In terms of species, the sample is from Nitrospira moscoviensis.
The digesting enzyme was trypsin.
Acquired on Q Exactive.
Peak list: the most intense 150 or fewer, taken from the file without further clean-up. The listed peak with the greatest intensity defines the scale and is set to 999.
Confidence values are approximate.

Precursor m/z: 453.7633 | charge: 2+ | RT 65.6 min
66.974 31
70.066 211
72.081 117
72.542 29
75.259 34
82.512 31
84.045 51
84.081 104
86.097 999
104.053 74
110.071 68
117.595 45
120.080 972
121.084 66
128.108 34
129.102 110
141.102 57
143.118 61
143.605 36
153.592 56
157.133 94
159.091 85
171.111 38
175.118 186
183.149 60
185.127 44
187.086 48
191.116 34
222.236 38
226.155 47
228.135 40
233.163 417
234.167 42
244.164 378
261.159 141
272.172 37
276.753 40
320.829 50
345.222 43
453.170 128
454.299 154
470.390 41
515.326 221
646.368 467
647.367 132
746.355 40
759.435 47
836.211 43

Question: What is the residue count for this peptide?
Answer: Peptide length = 8 residues.

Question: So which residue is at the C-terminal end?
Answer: Arginine, i.e. R.

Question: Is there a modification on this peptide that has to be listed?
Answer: No.

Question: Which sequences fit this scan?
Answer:
#1 FLMGLGIR, 95%

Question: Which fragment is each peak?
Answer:
ion	m/z
L/I immonium	86.097
M immonium	104.053
F immonium	120.080
F immonium 13C	121.084
GL-CO internal	143.118
GL internal	171.111
y1	175.118
GLG internal	228.135
a2	233.163
a2 13C	234.167
b2	261.159
y3	345.222
y5	515.326
y6	646.368
y6 13C	647.367

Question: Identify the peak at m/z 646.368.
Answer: Ion y6 is the peak at m/z 646.368: the last 6 residues (MGLGIR), charge 1+.

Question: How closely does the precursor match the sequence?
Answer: The calculated m/z is 453.7651, so the error is -4.0 ppm.

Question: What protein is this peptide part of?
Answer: DNA ligase (ligA, A0A0K2GCN1), residues 543 to 550.